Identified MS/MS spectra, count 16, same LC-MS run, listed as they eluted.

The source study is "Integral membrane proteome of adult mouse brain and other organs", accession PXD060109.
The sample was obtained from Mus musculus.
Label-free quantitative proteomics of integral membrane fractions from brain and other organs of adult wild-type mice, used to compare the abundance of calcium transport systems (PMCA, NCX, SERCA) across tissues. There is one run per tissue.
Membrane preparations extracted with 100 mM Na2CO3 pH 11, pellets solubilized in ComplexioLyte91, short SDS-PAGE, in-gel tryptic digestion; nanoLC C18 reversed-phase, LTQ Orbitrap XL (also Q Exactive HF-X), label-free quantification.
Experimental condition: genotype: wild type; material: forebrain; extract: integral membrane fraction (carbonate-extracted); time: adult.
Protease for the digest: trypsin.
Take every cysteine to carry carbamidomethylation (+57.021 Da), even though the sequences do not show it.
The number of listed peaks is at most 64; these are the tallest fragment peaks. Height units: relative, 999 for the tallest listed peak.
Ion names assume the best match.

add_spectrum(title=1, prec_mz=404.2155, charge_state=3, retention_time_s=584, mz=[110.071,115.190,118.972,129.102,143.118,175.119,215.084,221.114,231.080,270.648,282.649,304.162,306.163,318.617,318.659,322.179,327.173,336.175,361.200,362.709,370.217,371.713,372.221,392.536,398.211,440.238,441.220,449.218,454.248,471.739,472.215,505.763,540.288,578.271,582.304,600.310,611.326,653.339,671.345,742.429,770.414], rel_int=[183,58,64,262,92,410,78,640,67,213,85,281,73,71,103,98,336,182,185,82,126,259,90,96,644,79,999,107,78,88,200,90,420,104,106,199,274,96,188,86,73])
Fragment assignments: 110.071 is imm H, 175.119 is y1, 221.114 is y3^2, 270.648 is y4^2, 304.162 is y2, 306.163 is y5^2, 327.173 is b6-H2O^2, 336.175 is b6^2, 361.200 is y9^3, 370.217 is y6^2, 398.211 is p-H2O^3, 441.220 is y3, 472.215 is b4, 540.288 is y4, 582.304 is b5-H2O, 600.310 is b5, 611.326 is y5, 653.339 is b6-H2O, 671.345 is b6, 770.414 is b7
Possible identities:
- EARDKAVHER: 0.99

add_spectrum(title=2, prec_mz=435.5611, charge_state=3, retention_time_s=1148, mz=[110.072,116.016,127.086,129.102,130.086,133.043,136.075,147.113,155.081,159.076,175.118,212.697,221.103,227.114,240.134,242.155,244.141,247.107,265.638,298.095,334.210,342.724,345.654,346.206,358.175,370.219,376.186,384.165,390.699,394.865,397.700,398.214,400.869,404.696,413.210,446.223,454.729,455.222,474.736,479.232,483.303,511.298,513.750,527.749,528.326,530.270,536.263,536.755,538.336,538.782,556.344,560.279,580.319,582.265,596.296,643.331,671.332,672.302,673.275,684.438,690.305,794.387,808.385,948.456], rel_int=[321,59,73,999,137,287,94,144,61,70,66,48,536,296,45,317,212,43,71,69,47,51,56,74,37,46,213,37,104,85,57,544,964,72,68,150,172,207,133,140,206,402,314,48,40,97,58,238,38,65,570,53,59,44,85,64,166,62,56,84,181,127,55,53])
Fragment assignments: 110.072 is imm H, 175.118 is y1, 397.700 is y6^2, 446.223 is y7^2, 474.736 is y8^2, 530.270 is y9-NH3^2, 538.782 is y9^2, 560.279 is y4, 596.296 is y10^2, 794.387 is y6, 948.456 is y8
Possible identities:
- LDKGPPHQQER: 0.90

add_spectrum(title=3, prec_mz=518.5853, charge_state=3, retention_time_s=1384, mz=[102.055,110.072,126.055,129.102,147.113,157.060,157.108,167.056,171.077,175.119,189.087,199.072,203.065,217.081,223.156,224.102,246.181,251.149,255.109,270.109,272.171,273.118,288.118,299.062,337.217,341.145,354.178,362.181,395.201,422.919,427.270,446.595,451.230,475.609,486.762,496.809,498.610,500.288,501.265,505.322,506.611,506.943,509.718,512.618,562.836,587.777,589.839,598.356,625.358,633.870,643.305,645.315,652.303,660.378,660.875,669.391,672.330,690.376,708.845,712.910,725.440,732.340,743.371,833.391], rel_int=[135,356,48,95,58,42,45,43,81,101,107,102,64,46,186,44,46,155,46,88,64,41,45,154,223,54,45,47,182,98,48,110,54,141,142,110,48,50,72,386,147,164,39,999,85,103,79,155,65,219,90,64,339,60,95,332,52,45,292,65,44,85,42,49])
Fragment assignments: 102.055 is imm E, 110.072 is imm H, 157.108 is y1-H2O, 175.119 is y1, 223.156 is a2, 251.149 is b2, 273.118 is int(GAGS), 362.181 is b3-H2O, 395.201 is y8^2, 451.230 is b4, 587.777 is y12^2, 652.303 is y13^2, 708.845 is y14^2
Possible identities:
- HLEAQADEGGAGSRR: 0.90

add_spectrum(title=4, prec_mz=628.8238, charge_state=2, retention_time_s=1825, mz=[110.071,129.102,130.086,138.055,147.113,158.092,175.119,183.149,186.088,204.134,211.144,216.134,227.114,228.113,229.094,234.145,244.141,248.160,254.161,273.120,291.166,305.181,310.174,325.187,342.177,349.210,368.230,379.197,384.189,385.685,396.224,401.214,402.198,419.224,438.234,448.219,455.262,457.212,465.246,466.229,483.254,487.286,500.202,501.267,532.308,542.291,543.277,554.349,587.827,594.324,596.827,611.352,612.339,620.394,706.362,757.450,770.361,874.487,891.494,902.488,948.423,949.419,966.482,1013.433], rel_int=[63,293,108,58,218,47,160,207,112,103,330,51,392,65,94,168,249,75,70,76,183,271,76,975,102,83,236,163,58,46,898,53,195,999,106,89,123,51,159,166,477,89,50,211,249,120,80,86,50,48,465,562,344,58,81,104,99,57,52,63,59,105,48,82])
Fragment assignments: 129.102 is y1-H2O, 130.086 is y1-NH3, 147.113 is y1, 204.134 is y2, 291.166 is y3, 385.685 is b6^2, 487.286 is y5, 596.827 is p-CH4SO^2, 706.362 is b6-CH4SO, 770.361 is b6, 902.488 is b8-CH4SO, 966.482 is b8
Possible identities:
- [Acetyl]-M[Oxidation]RPQQAPVSGK: 0.90

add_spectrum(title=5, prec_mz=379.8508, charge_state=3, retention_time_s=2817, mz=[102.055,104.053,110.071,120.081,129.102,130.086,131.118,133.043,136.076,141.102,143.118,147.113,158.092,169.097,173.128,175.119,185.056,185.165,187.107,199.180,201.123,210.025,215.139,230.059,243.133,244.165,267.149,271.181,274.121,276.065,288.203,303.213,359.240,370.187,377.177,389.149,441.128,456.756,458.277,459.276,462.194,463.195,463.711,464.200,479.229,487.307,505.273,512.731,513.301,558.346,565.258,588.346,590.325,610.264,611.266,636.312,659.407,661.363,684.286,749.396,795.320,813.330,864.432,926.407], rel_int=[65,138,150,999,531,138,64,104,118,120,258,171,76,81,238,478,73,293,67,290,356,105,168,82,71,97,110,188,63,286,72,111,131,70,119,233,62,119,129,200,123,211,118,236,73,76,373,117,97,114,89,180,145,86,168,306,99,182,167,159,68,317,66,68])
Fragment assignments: 104.053 is imm M, 129.102 is y1-H2O, 130.086 is y1-NH3, 133.043 is imm C(cam), 147.113 is y1, 274.121 is b2, 303.213 is y2, 389.149 is b3, 505.273 is y4, 512.731 is y8^2, 636.312 is y5, 749.396 is y6
Possible identities:
- ICDLMSDRK: 0.99

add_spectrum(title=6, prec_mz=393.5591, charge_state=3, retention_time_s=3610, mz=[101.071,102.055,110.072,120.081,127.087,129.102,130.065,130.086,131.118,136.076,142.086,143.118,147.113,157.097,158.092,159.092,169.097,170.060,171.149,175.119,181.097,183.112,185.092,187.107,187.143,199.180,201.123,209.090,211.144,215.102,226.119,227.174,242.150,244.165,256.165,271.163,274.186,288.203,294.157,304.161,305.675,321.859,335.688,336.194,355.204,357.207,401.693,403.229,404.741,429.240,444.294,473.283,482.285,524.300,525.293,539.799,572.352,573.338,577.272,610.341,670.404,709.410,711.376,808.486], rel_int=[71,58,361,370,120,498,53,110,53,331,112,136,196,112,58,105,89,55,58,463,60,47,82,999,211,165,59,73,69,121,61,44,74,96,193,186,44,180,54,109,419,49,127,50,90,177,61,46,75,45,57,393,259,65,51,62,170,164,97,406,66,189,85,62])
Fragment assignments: 110.072 is imm H, 158.092 is y1-NH3, 175.119 is y1, 187.107 is a2, 215.102 is b2, 242.150 is int(VAA), 256.165 is int(VGV), 294.157 is int(VHG), 305.675 is y6^2, 355.204 is y7^2, 404.741 is y8^2, 473.283 is y5, 610.341 is y6, 709.410 is y7
Possible identities:
- DVGVVVHGVAAR: 0.99

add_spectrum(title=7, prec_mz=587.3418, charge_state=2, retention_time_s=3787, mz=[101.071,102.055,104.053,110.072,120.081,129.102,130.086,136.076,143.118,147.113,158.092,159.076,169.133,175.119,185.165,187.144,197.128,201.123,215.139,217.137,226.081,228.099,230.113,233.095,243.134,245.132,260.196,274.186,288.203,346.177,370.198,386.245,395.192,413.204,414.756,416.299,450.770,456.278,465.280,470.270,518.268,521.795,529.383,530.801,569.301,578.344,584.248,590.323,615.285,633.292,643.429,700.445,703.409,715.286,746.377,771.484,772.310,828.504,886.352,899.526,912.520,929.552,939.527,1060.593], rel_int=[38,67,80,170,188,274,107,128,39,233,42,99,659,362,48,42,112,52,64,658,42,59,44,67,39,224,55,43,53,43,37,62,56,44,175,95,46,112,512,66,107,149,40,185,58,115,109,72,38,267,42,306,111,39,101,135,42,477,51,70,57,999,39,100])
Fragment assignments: 104.053 is imm M, 158.092 is y1-NH3, 159.076 is int(TG), 175.119 is y1, 217.137 is a2, 230.113 is int(TGA), 233.095 is int(MT), 245.132 is b2, 346.177 is b3, 386.245 is y7^2, 414.756 is y8^2, 416.299 is y3, 456.278 is y9-H2O^2, 465.280 is y9^2, 521.795 is y10-H2O^2, 529.383 is y4, 530.801 is y10^2, 643.429 is y5, 700.445 is y6, 771.484 is y7, 828.504 is y8, 912.520 is y9-NH3, 929.552 is y9, 1060.593 is y10
Possible identities:
- LMTGAGNILKR: 0.99
Apparently also in the isolation window: HM[Oxidation]ALDMGNEIDTQNR, 3+, precursor 587.59. Ions: 518.268 is y4, 584.248 is b5, 633.292 is y5, 715.286 is b6, 746.377 is y6, 772.310 is b7, 886.352 is b8

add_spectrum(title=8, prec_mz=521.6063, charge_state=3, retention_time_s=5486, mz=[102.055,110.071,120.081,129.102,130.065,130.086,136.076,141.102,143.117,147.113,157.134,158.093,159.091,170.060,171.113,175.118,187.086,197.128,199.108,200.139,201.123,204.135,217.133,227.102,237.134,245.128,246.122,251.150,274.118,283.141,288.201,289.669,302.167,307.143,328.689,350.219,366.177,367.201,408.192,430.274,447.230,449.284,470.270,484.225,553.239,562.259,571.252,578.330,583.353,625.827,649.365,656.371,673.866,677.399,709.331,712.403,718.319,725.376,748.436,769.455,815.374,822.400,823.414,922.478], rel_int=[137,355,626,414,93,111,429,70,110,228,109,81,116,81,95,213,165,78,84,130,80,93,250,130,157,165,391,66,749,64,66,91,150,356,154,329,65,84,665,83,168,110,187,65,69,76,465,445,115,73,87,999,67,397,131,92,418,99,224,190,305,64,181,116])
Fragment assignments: 102.055 is imm E, 110.071 is imm H, 120.081 is imm F, 129.102 is y1-H2O, 130.086 is y1-NH3, 136.076 is imm Y, 143.117 is int(VA-CO), 147.113 is y1, 171.113 is int(VA), 217.133 is int(PF-CO), 237.134 is int(HV), 245.128 is int(PF), 251.150 is int(IH), 289.669 is b5^2, 307.143 is y2, 350.219 is b3, 366.177 is int(HVE), 408.192 is y3, 449.284 is b4, 553.239 is y4-H2O, 571.252 is y4, 578.330 is b5, 677.399 is b6, 718.319 is y5, 748.436 is b7, 815.374 is y6
Possible identities:
- VIHVEVAPFYTCK: 0.99

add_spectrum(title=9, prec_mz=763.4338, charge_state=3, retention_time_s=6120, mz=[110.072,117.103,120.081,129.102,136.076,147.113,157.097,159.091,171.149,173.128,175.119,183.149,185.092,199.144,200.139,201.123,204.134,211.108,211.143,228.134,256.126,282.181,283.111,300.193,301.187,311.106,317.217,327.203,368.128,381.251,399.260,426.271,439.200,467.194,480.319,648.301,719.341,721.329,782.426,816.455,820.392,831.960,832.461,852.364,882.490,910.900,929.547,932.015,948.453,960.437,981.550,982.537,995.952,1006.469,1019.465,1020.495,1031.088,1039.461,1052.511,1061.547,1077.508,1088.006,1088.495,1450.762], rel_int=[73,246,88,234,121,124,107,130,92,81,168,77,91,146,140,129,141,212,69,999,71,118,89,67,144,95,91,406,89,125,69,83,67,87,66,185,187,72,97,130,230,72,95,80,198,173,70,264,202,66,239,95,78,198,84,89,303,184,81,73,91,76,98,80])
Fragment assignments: 129.102 is y1-H2O, 136.076 is imm Y, 147.113 is y1, 171.149 is int(VV-CO), 173.128 is int(VT-CO), 199.144 is int(VV), 200.139 is a2, 201.123 is int(VT), 204.134 is y2, 211.108 is b2-NH3, 228.134 is b2, 300.193 is y3-NH3, 317.217 is y3, 327.203 is b3, 399.260 is int(VVVT), 426.271 is b4, 782.426 is y14^2, 816.455 is y8, 831.960 is y15^2, 832.461 is y15^2 13C, 882.490 is y16^2, 929.547 is y9, 932.015 is y17^2, 981.550 is y18^2, 1031.088 is y19^2, 1450.762 is y13
Possible identities:
- VQVVVTVLDYDKLGKNEAIGK: 0.99

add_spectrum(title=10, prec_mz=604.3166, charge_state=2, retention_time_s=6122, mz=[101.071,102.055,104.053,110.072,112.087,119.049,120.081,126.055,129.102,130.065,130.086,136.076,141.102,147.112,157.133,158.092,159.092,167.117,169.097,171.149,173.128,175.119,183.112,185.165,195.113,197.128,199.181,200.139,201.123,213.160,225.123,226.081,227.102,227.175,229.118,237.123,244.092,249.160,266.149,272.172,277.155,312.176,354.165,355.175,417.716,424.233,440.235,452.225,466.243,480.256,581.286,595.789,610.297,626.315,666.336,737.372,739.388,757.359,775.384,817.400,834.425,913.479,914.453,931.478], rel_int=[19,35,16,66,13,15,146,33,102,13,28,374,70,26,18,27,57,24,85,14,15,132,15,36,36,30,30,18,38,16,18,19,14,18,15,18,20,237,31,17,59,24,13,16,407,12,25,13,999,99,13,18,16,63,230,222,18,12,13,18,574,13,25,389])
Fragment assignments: 112.087 is imm R-NH3, 120.081 is imm F, 136.076 is imm Y, 141.102 is int(PA-CO), 158.092 is y1-NH3, 159.092 is imm W, 167.117 is int(PP-CO), 169.097 is int(PA), 175.119 is y1, 195.113 is int(PP), 249.160 is a2, 266.149 is int(PPA), 277.155 is b2, 355.175 is int(PAW), 417.716 is y7^2, 466.243 is y8^2, 480.256 is y4, 610.297 is int(PPAWGT), 666.336 is y5, 737.372 is y6, 817.400 is y7-NH3, 834.425 is y7, 914.453 is y8-NH3, 931.478 is y8
Possible identities:
- LYPPAWGTFR: 0.99

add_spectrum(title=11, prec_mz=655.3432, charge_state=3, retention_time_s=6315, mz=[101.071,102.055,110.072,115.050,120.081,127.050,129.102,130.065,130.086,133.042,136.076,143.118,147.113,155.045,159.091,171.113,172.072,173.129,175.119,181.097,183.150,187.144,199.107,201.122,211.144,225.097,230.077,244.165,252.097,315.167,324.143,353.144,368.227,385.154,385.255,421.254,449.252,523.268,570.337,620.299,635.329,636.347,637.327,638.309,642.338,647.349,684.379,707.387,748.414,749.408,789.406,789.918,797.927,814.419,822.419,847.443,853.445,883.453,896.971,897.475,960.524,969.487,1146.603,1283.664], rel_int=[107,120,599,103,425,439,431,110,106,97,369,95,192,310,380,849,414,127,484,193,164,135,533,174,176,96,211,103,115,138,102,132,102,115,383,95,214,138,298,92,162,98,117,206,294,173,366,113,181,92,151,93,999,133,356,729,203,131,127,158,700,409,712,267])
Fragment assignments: 101.071 is imm Q, 110.072 is imm H, 136.076 is imm Y, 155.045 is b2-NH3, 159.091 is imm W, 171.113 is int(PT-CO), 172.072 is b2, 175.119 is y1, 181.097 is int(PT-H2O), 183.150 is int(PL-CO), 199.107 is int(PT), 211.144 is int(PL), 252.097 is b3-NH3, 324.143 is int(HW), 353.144 is b4-NH3, 368.227 is y3-NH3, 385.255 is y3, 449.252 is int(PTLH), 570.337 is y5, 635.329 is int(PTLHW), 642.338 is y10^2, 647.349 is int(PTPTLH), 684.379 is y6, 748.414 is int(PTLHWL), 749.408 is y12^2, 789.406 is y13-NH3^2, 797.927 is y13^2, 847.443 is y7, 896.971 is y15^2, 897.475 is y15^2 13C, 960.524 is y8, 1146.603 is y9, 1283.664 is y10
Possible identities:
- GNPTPTLHWLYNGQPLR: 0.99

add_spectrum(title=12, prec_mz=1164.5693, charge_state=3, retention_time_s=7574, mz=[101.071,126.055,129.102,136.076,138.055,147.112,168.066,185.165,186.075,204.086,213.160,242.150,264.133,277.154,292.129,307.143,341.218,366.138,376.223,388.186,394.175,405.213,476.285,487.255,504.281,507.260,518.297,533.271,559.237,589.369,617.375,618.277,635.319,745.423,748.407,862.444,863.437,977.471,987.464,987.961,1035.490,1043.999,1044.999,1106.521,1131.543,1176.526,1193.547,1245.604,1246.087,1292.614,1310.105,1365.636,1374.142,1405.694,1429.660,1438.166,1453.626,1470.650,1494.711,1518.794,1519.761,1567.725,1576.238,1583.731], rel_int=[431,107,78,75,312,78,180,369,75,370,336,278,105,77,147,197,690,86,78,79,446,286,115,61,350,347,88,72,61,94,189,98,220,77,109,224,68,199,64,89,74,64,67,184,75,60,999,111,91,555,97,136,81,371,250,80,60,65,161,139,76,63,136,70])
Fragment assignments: 101.071 is imm Q, 129.102 is y1-H2O, 136.076 is imm Y, 147.112 is y1, 185.165 is a2, 213.160 is b2, 242.150 is int(LQ), 264.133 is int(QY-CO), 277.154 is int(YL), 292.129 is int(QY), 307.143 is y2, 341.218 is b3, 394.175 is y3, 405.213 is int(LQY), 476.285 is a4, 487.255 is b4-NH3, 504.281 is b4, 507.260 is y4, 518.297 is int(LQYL), 533.271 is int(QYLQ), 635.319 is y5, 745.423 is b6, 748.407 is y6, 862.444 is y7, 977.471 is y8, 987.464 is b16^2, 987.961 is b16^2 13C, 1035.490 is b17-NH3^2, 1043.999 is b17^2, 1044.999 is y17^2, 1106.521 is y9, 1131.543 is y28^3, 1176.526 is y10-NH3, 1193.547 is y10, 1245.604 is y21^2, 1292.614 is y11, 1310.105 is y22^2, 1365.636 is y23-NH3^2, 1374.142 is y23^2, 1405.694 is y12, 1429.660 is y24-NH3^2, 1438.166 is y24^2, 1494.711 is y25^2, 1518.794 is y13, 1567.725 is y26-NH3^2, 1576.238 is y26^2
Possible identities:
- VLQYLQQETQATHCCLLLVSEDNLQLSCK: 0.99

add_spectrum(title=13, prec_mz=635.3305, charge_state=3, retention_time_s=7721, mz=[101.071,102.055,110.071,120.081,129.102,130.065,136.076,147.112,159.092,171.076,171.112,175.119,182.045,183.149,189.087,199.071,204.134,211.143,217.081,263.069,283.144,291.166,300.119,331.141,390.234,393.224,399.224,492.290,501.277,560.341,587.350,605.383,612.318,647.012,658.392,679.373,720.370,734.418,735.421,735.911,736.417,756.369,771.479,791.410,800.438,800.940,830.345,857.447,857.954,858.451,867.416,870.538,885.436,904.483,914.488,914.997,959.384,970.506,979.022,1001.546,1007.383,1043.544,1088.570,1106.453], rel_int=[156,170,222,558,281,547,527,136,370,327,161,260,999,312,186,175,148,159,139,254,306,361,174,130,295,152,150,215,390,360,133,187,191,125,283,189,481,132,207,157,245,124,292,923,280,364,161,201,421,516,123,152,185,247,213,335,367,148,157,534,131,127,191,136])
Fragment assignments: 129.102 is y1-H2O, 147.112 is y1, 159.092 is imm W, 171.112 is b2, 204.134 is y2, 291.166 is y3, 331.141 is int(CGI), 390.234 is y4, 501.277 is y10^2, 560.341 is y6, 612.318 is b7-H2O, 720.370 is y7, 791.410 is y8, 885.436 is b9-H2O, 904.483 is y9, 1001.546 is y10, 1088.570 is y11
Possible identities:
- IGVGAMTWSPLACGIVSGK: 0.99

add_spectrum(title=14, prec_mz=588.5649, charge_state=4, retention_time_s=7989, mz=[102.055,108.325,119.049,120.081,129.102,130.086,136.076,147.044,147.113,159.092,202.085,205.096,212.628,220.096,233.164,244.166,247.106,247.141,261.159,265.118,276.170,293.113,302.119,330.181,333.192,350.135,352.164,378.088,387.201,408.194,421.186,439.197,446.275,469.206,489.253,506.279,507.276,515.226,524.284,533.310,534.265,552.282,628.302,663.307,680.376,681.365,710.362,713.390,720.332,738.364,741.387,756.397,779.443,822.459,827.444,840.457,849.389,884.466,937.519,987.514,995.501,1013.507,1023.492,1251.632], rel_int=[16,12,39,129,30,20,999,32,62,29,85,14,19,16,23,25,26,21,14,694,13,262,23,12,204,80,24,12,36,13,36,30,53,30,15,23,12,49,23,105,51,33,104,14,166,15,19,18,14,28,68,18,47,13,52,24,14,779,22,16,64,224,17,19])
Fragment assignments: 102.055 is a1, 120.081 is imm F, 129.102 is y1-H2O, 130.086 is y1-NH3, 136.076 is imm Y, 147.113 is y1, 244.166 is y2, 333.192 is y5-NH3^2, 408.194 is int(PYF), 515.226 is b4, 524.284 is y9-H2O^2, 628.302 is b5, 713.390 is a6, 741.387 is b6, 756.397 is y13^2, 779.443 is y6, 840.457 is b7, 937.519 is y8, 987.514 is b8, 1251.632 is y11
Possible identities:
- ERNDLIVFLADQSAPYFKPK: 0.99
Apparently also in the isolation window: YEGFFSLWK, 2+, precursor 588.79. Ions: 293.113 is b2, 350.135 is b3, 446.275 is y3, 533.310 is y4, 680.376 is y5, 827.444 is y6, 884.466 is y7, 1013.507 is y8

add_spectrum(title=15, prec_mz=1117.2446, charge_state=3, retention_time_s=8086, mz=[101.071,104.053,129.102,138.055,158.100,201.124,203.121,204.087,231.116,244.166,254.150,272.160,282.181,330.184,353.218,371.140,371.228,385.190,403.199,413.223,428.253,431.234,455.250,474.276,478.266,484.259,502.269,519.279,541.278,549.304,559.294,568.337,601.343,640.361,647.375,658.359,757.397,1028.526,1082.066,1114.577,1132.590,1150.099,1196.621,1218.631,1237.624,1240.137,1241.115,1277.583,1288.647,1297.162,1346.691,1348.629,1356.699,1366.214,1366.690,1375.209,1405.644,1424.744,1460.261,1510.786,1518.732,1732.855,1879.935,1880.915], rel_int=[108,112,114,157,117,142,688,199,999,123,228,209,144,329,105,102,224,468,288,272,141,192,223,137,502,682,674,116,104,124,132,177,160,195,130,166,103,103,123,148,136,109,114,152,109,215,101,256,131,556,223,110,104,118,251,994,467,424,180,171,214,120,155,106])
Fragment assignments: 101.071 is imm Q, 104.053 is imm M, 129.102 is y1-H2O, 201.124 is int(VT), 203.121 is a2, 231.116 is b2, 254.150 is int(VTA-H2O), 272.160 is int(VTA), 330.184 is b3, 371.228 is int(VVTA), 413.223 is b4-H2O, 431.234 is b4, 474.276 is a5, 484.259 is b5-H2O, 502.269 is b5, 519.279 is y4, 601.343 is b6, 640.361 is b7-H2O, 647.375 is y5, 658.359 is b7, 1082.066 is y20^2, 1132.590 is y21^2, 1196.621 is y22^2, 1240.137 is y23^2, 1277.583 is y11, 1288.647 is y24-NH3^2, 1297.162 is y24^2, 1346.691 is y25^2, 1348.629 is y12, 1366.214 is y26-H2O^2, 1366.690 is y26-NH3^2, 1375.209 is y26^2, 1405.644 is y13, 1424.744 is y27^2, 1460.261 is y28^2, 1510.786 is y29^2, 1518.732 is y14, 1732.855 is y16, 1879.935 is y17
Possible identities:
- MVVTAVGVNSQTGIIFTLLGAGGEEEEKKDEK: 0.99

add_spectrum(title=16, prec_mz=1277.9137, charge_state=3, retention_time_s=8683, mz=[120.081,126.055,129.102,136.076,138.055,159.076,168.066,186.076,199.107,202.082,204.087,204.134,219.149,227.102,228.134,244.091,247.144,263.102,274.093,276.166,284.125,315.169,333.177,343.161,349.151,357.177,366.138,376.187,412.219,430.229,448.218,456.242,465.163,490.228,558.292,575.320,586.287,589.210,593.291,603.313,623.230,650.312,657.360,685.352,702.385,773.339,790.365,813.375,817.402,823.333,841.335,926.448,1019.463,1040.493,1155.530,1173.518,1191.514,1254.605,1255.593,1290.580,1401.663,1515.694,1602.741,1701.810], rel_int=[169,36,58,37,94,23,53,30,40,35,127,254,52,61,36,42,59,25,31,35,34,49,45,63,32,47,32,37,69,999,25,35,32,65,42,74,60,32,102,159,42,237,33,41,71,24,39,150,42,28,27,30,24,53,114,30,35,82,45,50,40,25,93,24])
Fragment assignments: 120.081 is imm F, 129.102 is y1-H2O, 136.076 is imm Y, 159.076 is int(SA), 199.107 is int(PE-CO), 202.082 is int(SN), 204.134 is y2, 219.149 is a2, 227.102 is int(PE), 228.134 is int(NI), 244.091 is int(EN), 247.144 is b2, 263.102 is int(DF), 284.125 is int(PEG), 315.169 is y3-H2O, 333.177 is y3, 343.161 is int(VEN), 349.151 is int(SNF), 357.177 is int(ENI), 376.187 is b3, 412.219 is y4-H2O, 430.229 is y4, 448.218 is int(VSNF), 456.242 is int(VENI), 465.163 is int(SDFD), 490.228 is b4, 575.320 is a5, 586.287 is b5-NH3, 593.291 is y5, 603.313 is b5, 650.312 is y6, 685.352 is b6-NH3, 702.385 is b6, 813.375 is y7, 817.402 is b7, 1019.463 is b9, 1040.493 is y9, 1155.530 is y10, 1191.514 is b11, 1254.605 is y11, 1290.580 is b12, 1401.663 is y12, 1515.694 is y13, 1602.741 is y14, 1701.810 is y15
Possible identities:
- FVENIVDSDDGVSASDFDFAVSNFVDNLYGYPEGK: 0.99